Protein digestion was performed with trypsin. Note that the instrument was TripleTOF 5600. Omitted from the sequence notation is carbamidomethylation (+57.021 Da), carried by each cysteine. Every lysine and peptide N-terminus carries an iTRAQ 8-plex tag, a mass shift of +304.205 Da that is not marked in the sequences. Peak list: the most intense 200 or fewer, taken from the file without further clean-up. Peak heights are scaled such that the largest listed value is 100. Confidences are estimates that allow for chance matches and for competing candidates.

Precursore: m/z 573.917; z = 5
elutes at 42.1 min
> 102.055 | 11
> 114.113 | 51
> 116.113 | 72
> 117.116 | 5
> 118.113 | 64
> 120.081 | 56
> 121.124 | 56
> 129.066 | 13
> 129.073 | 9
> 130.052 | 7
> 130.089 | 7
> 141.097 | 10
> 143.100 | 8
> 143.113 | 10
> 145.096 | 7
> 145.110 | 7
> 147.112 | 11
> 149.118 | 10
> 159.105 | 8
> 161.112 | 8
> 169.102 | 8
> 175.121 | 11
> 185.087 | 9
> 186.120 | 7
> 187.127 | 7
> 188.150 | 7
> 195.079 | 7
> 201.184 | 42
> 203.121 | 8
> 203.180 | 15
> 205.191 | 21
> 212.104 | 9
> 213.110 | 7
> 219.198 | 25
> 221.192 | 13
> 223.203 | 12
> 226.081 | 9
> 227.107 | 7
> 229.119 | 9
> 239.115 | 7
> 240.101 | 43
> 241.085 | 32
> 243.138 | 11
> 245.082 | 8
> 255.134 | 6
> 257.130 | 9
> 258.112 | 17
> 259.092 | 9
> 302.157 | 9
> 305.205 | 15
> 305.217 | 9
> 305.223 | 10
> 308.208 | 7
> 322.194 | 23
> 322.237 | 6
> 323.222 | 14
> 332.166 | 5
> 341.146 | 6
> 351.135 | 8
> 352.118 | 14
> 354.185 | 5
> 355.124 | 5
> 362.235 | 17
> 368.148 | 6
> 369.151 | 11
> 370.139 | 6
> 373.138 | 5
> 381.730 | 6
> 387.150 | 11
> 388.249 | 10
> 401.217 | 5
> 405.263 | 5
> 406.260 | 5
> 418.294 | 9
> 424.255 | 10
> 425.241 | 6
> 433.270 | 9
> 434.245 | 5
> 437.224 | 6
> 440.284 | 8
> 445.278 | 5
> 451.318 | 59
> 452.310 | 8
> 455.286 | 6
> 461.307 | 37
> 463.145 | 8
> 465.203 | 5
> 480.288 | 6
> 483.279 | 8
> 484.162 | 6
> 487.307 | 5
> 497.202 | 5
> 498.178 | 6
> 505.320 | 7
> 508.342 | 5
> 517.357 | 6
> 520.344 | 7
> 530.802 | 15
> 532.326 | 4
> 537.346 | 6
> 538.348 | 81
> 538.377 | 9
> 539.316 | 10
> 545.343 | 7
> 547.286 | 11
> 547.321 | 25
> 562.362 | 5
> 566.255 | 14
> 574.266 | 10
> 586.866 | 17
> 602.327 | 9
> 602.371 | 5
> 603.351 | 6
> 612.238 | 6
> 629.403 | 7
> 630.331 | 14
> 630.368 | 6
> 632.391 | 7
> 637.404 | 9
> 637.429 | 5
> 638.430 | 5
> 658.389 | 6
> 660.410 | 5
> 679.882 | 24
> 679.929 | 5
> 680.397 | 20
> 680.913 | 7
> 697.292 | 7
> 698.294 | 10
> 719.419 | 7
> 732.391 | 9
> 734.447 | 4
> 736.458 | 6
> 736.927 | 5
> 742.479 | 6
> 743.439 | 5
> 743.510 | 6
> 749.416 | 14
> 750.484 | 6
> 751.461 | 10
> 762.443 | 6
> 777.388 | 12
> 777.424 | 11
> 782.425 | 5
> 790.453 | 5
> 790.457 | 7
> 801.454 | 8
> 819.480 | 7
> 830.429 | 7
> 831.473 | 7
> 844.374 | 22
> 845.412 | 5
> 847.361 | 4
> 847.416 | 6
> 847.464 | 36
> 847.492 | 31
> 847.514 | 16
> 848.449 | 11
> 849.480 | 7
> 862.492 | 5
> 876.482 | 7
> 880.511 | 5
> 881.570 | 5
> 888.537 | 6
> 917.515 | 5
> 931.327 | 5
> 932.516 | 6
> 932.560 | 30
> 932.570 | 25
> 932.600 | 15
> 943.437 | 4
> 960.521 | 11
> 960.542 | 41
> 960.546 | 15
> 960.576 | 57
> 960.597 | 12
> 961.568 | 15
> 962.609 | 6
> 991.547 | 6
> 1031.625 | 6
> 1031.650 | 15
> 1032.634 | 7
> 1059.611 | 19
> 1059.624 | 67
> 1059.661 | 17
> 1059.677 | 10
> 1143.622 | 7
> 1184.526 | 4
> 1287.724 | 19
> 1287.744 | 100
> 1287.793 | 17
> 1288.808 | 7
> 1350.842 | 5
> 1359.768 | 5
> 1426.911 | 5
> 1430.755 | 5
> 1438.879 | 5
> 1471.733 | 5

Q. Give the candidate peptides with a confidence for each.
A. RTPMGIVLDALEQQEENVSK
How sure: 99%

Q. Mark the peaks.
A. {"102.055": "imm E", "114.113": "tag reporter", "116.113": "tag reporter", "117.116": "tag reporter", "118.113": "tag reporter", "387.150": "internal-QEE", "401.217": "internal-MGIV", "451.318": "y(1)", "461.307": "b(1)", "520.344": "y(2)-18", "538.348": "y(2)", "545.343": "b(2)-17", "562.362": "b(2)", "586.866": "b(8)^2", "637.404": "y(3)", "679.882": "b(10)^2", "751.461": "y(4)", "790.457": "b(4)", "819.480": "a(5)", "847.416": "y(12)^2", "847.464": "b(5)", "862.492": "y(5)-18", "880.511": "y(5)", "932.560": "a(6)", "960.546": "b(6)", "991.547": "y(6)-18", "1031.625": "a(7)", "1032.634": "a(7) 13C", "1059.624": "b(7)", "1287.744": "b(9)"}

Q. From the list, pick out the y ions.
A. y1, y2, y3, y4, y5 and y12.

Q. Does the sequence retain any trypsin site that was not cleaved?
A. The enzyme failed to cut after R1, giving a count of 1.